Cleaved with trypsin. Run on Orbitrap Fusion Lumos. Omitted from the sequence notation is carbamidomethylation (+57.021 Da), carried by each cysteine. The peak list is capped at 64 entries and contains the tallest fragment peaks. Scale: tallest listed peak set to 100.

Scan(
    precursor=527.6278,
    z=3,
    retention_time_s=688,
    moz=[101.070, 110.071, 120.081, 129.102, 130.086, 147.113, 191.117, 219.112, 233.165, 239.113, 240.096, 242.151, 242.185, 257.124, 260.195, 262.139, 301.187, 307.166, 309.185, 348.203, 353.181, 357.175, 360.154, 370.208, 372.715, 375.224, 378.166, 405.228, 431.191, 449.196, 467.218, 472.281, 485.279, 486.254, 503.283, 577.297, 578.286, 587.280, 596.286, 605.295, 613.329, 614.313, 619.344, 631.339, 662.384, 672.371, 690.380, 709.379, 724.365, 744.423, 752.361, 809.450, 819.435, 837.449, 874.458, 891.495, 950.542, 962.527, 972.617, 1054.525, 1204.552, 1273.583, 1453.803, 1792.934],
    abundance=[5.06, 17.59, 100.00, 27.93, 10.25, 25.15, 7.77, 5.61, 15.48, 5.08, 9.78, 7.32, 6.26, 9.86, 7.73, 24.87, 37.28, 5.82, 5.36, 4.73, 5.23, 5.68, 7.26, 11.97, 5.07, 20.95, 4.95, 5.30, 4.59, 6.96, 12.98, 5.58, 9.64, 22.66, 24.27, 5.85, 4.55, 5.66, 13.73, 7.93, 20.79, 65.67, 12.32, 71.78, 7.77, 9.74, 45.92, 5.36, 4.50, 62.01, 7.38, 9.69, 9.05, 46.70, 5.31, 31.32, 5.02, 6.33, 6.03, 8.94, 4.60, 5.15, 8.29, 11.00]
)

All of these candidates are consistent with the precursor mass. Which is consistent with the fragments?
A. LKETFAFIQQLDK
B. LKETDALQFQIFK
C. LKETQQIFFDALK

The answer is A. Series b and y, matched ions: 15 for A, 3 for B and 4 for C.

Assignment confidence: 99%
Peak identities: {"y1": 147.113, "y2": 262.139, "y3": 375.224, "y4": 503.283, "y5": 631.339, "y6": 744.423, "y6++": 372.715, "y7": 891.495, "y8": 962.527, "b2": 242.185, "b4": 472.281, "b5": 619.344, "b6": 690.380, "b7": 837.449, "b8": 950.542, "y1-H2O": 129.102, "y1-NH3": 130.086, "y4-NH3": 486.254, "y5-H2O": 613.329, "y5-NH3": 614.313, "y5-H2O++": 307.166, "y7-NH3": 874.458, "b6-H2O": 672.371, "b7-H2O": 819.435, "a6": 662.384, "a7": 809.450, "int. FA-CO": 191.117, "int. FA": 219.112, "int. IQ": 242.151, "int. QQ": 257.124, "int. QLD": 357.175, "int. ETF-H2O": 360.154, "int. IQQ": 370.208, "int. ETF": 378.166, "Q immonium": 101.070, "F immonium": 120.081}